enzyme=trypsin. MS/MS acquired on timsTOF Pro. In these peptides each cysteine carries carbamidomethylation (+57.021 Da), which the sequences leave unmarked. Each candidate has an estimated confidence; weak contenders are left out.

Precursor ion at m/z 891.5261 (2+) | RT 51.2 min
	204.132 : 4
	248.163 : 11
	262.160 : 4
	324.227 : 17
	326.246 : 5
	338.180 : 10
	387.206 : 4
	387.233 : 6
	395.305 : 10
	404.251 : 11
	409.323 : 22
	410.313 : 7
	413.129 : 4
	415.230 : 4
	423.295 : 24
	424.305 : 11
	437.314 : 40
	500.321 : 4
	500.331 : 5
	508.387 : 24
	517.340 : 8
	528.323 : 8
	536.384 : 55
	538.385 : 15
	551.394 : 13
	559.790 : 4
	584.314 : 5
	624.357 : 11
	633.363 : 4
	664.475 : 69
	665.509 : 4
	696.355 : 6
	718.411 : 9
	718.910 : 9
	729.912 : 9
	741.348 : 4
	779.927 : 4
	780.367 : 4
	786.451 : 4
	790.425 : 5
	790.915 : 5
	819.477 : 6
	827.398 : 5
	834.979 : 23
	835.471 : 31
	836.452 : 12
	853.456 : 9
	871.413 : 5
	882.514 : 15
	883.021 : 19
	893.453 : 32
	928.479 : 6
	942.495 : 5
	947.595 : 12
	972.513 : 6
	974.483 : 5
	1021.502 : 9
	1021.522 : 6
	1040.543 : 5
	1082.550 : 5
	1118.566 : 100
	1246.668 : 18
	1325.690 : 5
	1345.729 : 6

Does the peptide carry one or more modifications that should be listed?
No, there is none to report.

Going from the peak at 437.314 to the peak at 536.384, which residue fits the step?
A residue mass of 99.068, that of valine (V), matches the observed gap of 99.070.

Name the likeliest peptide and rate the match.
LPLIVKPADSGSSLGVTK (firm, 99%)

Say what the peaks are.
248.163 -> y2; 324.227 -> b3; 326.246 -> int(LIV); 404.251 -> y4; 423.295 -> int(PLIV); 437.314 -> b4; 508.387 -> a5; 517.340 -> y5; 536.384 -> b5; 551.394 -> int(PLIVK); 559.790 -> y12^2; 624.357 -> b13-18^2; 633.363 -> b13^2; 664.475 -> b6; 718.411 -> b15^2; 718.910 -> b15^2 iso1; 729.912 -> y15^2; 786.451 -> y16^2; 834.979 -> y17^2; 882.514 -> prec-18^2; 883.021 -> prec-17^2; 947.595 -> b9; 1021.522 -> y11; 1118.566 -> y12; 1246.668 -> y13; 1345.729 -> y14

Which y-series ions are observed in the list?
y2, y4, y5, y11, y12, y13, y14, y15, y16 and y17.